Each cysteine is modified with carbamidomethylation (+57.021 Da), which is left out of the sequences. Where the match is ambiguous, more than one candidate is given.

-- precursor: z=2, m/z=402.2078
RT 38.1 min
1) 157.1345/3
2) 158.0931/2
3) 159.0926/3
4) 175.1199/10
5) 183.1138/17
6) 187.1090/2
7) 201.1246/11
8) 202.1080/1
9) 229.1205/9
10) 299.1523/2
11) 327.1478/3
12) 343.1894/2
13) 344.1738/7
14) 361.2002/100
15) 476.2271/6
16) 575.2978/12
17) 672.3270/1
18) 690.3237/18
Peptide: LDVDWR
Probability: 0.99
Alternative assignments: n/a
Share of listed intensity explained: 86% | Cleavages seen: 5 of 5 | Taxon: Homo sapiens | Measured neutral mass: 802.401 Da
Peak annotations: {"158.09": "y1-NH3", "159.09": "imm W", "175.12": "y1", "201.12": "a2", "229.12": "b2", "343.19": "y2-H2O", "344.17": "y2-NH3", "361.20": "y2", "476.23": "y3", "575.30": "y4", "690.32": "y5"}

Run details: The sample is from Homo sapiens. Digestion protease: trypsin. MS2 fragmentation method: HCD.